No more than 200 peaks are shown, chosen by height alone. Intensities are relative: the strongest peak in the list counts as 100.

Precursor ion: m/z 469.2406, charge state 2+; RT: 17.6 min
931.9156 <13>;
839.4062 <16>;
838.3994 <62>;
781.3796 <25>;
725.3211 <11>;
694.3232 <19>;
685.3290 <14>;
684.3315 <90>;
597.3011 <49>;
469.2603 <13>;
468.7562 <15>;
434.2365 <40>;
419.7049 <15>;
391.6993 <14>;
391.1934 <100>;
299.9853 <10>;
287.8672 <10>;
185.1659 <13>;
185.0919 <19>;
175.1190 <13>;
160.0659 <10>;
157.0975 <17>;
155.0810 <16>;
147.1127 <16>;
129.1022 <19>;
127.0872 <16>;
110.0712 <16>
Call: VGPSYSTAR [confident]
Molecular formula: C40H64N12O14
Share of listed intensity explained: 76%
Backbone bonds with an ion: 6 of 8
From protein: Protocadherin Fat 2 (Fat2, Q5F226)
Protein's organism: Mus musculus
Order not shown by the fragments: S6-A8
Fragment annotation: internal-GP-CO (127.0872) | a2 (129.1022) | internal-GP (155.0810) | b2 (157.0975) | y1 (175.1190) | internal-PS (185.0919) | y7²⁺ (391.1934) | y8²⁺ (419.7049) | y4 (434.2365) | y5 (597.3011) | y6 (684.3315) | y6+i (685.3290) | y7 (781.3796) | y8 (838.3994) | y8+i (839.4062)

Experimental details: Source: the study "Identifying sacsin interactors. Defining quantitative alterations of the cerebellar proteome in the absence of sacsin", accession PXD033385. Species in the dataset: Homo sapiens and Mus musculus. Conditions of this sample: strain: C57BL/6; material: cerebellum; genotype: wild type; extract: whole tissue lysate (8 M urea); method: Orbitrap Exploris 480. The protein sample was treated with trypsin for digestion. Fragmentation = HCD.